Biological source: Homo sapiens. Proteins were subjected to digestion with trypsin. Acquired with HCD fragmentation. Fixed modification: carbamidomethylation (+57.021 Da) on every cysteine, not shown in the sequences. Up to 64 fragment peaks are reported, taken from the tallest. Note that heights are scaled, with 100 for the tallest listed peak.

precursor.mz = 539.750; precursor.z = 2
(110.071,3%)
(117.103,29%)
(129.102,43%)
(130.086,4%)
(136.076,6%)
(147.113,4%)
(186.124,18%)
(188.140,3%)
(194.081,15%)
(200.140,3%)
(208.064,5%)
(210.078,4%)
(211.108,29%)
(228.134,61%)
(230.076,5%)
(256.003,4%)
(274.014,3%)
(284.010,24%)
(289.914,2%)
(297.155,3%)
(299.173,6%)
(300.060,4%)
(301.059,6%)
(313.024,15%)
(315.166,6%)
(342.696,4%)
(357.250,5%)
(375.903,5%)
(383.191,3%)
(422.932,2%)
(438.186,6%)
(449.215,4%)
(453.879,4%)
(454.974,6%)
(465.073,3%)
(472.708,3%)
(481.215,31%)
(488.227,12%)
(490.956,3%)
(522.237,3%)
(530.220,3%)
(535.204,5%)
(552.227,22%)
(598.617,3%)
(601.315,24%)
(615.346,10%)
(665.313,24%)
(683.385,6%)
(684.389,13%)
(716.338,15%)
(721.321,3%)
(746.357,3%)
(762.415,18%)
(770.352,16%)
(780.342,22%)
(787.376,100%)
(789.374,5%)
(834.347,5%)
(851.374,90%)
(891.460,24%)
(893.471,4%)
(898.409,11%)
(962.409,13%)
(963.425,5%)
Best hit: VQADLNCMK [0.90]
Calculated mass: 1077.4947 Da; Bond coverage: 6 of 8; Organism: Homo sapiens; Observed mass: 1077.485 Da; Residues whose order the peaks leave open: V1-Q2, C7-M8
Interpreted peaks:
(110.071,3%) <?>
(117.103,29%) <?>
(129.102,43%) <y1-H2O+>
(130.086,4%) <y1-NH3+>
(136.076,6%) <?>
(147.113,4%) <y1+>
(186.124,18%) <?>
(188.140,3%) <?>
(194.081,15%) <?>
(200.140,3%) <a2+>
(208.064,5%) <?>
(210.078,4%) <?>
(211.108,29%) <b2-NH3+>
(228.134,61%) <b2+>
(230.076,5%) <?>
(256.003,4%) <?>
(274.014,3%) <?>
(284.010,24%) <?>
(289.914,2%) <?>
(297.155,3%) <?>
(299.173,6%) <b3+>
(300.060,4%) <?>
(301.059,6%) <?>
(313.024,15%) <?>
(315.166,6%) <?>
(342.696,4%) <?>
(357.250,5%) <?>
(375.903,5%) <?>
(383.191,3%) <?>
(422.932,2%) <?>
(438.186,6%) <y3+>
(449.215,4%) <?>
(453.879,4%) <?>
(454.974,6%) <?>
(465.073,3%) <?>
(472.708,3%) <?>
(481.215,31%) <y8-H2O++>
(488.227,12%) <?>
(490.956,3%) <?>
(522.237,3%) <?>
(530.220,3%) <?>
(535.204,5%) <y4-NH3+>
(552.227,22%) <y4+>
(598.617,3%) <?>
(601.315,24%) <?>
(615.346,10%) <?>
(665.313,24%) <y5+>
(683.385,6%) <?>
(684.389,13%) <?>
(716.338,15%) <?>
(721.321,3%) <?>
(746.357,3%) <?>
(762.415,18%) <?>
(770.352,16%) <?>
(780.342,22%) <y6+>
(787.376,100%) <?>
(789.374,5%) <?>
(834.347,5%) <y7-NH3+>
(851.374,90%) <y7+>
(891.460,24%) <?>
(893.471,4%) <?>
(898.409,11%) <?>
(962.409,13%) <y8-NH3+>
(963.425,5%) <?>